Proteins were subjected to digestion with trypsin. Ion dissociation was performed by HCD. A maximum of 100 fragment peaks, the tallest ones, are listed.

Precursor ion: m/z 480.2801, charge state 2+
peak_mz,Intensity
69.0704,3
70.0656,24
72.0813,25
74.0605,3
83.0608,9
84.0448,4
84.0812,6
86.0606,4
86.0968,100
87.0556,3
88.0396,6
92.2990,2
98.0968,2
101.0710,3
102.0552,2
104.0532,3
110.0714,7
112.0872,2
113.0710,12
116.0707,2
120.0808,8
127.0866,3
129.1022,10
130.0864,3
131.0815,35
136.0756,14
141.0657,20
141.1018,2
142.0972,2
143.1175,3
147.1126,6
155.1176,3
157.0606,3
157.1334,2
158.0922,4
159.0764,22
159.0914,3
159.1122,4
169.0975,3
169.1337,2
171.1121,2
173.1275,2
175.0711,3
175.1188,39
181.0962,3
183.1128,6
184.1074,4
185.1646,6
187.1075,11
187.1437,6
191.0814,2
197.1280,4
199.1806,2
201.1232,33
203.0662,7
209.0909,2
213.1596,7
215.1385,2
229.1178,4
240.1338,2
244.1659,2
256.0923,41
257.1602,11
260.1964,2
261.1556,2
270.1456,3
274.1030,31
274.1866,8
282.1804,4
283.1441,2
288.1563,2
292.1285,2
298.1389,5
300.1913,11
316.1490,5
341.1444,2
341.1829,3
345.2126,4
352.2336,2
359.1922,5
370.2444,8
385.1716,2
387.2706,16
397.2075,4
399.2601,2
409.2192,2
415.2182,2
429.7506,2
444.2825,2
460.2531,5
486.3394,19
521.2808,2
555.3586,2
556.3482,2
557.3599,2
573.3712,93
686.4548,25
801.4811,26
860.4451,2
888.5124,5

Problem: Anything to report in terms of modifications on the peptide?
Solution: Modifications to report: none.

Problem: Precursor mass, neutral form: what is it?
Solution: Taking the proton mass 1.00728 off the m/z and then multiplying by 2 gives 958.546 Da.

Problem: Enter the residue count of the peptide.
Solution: Peptide length = 9 residues.

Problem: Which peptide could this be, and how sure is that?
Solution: ASDISVLVR (99%)

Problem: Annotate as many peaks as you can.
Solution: 86.0968: Imm-L/I, 573.3712: y5, 256.0923: b3-H2O, 175.1188: y1, 131.0815: a2, 201.1232: int(IS), 274.1030: b3, 801.4811: y7, 72.0813: Imm-V, 686.4548: y6, 159.0764: b2, 141.0657: b2-H2O, 486.3394: y4, 387.2706: y3, 257.1602: y2-NH3, 300.1913: int(ISV), 187.1075: int(SV), 370.2444: y3-NH3, 274.1866: y2, 213.1596: int(VL), 203.0662: int(SD), 183.1128: int(IS-H2O), 185.1646: int(VL-CO), 88.0396: Imm-D, 298.1389: int(SDI-H2O), 888.5124: y8, 316.1490: int(SDI), 158.0922: y1-NH3, 229.1178: int(DI), 282.1804: int(ISV-H2O), 159.1122: int(SV-CO), 175.0711: int(SD-CO), 169.0975: int(SV-H2O), 173.1275: int(IS-CO), 415.2182: int(DISV), 555.3586: y5-H2O, 112.0872: Imm-R-NH3, 556.3482: y5-NH3, 399.2601: int(SVLV)

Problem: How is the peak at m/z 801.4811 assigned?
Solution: m/z 801.4811 is identified as y7, representing the last 7 residues (DISVLVR), charge 1+.

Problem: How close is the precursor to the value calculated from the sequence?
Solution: Computed m/z 480.2796, giving +0.9 ppm error.

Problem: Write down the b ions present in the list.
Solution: b2 and b3.